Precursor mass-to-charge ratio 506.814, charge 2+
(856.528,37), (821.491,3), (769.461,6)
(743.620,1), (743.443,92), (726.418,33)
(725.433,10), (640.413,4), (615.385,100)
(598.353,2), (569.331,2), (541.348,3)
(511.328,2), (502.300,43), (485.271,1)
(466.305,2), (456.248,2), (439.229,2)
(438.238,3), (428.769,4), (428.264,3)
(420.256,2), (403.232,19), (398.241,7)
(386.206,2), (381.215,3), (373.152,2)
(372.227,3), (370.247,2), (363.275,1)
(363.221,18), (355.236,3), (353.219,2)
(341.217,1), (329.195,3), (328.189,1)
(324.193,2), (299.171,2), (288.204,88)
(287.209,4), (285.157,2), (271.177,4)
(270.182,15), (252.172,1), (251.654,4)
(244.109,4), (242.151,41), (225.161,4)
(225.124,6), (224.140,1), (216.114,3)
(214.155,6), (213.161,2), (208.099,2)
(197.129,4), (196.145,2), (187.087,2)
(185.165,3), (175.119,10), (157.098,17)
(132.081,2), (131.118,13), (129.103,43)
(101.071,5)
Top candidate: GVIQIVDLR - 99%
Mods: none | Formula: C45H81N13O13 | Monoisotopic mass: 1011.6077 Da | Precursor neutral mass: 1011.613 Da | Residues the ladder does not order: G1-V2
Peak assignments:
101.07 imm Q
129.10 a2
157.10 b2
175.12 y1
185.17 int. VI-CO
213.16 int. VI
214.16 int. IQ-CO
242.15 int. IQ
251.65 y4 2+
252.17 b3-H2O
270.18 b3
271.18 y2-NH3
288.20 y2
328.19 int. IVD
341.22 int. VIQ
355.24 int. IQI
363.22 y6-H2O 2+
370.25 a4
372.23 y6 2+
381.22 b4-NH3
386.21 y3-NH3
398.24 b4
403.23 y3
420.26 y7-NH3 2+
428.77 y7 2+
456.25 int. QIVD
485.27 y4-NH3
502.30 y4
511.33 b5
598.35 y5-NH3
615.39 y5
726.42 y6-NH3
743.44 y6
856.53 y7

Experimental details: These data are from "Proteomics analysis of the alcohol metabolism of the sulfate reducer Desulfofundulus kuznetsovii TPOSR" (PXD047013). The sample was obtained from Desulfofundulus sp. TPOSR. Conditions of this sample: strain: TPOSR (DSM 110707); genome: GCF_011393055.1; material: cells; treatment: lactate (20 mM) as electron donor; time: mid-exponential phase. Enzyme used for proteolysis: trypsin. Mass spectrometer Orbitrap Exploris 480, fragmentation HCD.